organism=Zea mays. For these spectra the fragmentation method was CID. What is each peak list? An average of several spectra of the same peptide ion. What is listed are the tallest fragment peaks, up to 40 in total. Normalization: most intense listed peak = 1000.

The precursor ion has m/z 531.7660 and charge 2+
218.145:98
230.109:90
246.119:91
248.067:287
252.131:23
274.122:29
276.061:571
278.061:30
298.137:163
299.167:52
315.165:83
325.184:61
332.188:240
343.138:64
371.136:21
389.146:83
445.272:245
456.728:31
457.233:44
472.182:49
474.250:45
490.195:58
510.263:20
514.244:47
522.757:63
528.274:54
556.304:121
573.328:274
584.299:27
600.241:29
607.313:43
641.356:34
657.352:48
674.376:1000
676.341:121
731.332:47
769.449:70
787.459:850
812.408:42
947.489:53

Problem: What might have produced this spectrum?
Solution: N(+0.98)C(+57.02)LTQLNAK, 99%

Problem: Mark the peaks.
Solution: y6 = 674.376; y7 = 787.459; b2 = 276.061; a2 = 248.067; y5 = 573.328; y4 = 445.272; y3 = 332.188; y5-NH3 = 556.304; y2 = 218.145; internal TQ = 230.109; y3-NH3 = 315.165; b3 = 389.146; y7-H2O = 769.449; p-H2O++ = 522.757; b4 = 490.195; y8 = 947.489; internal LNA = 299.167; b4-H2O = 472.182; y6-NH3 = 657.352; b6 = 731.332; y8++ = 474.250; internal TQLN = 457.233; b5-H2O = 600.241; internal C(+57.02)L = 274.122; b3-H2O = 371.136

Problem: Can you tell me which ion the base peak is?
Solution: m/z 674.376 is labelled y6, which refers to the last 6 residues (TQLNAK), charge 1+.

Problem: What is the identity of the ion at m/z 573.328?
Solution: mz=573.328; ion=y5; description=the last 5 residues (QLNAK), charge 1+

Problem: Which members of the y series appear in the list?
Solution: y2, y3, y4, y5, y6, y7 and y8.

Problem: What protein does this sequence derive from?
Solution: Phosphoenolpyruvate carboxylase 1 (PEP1, P04711), residues 195 to 203.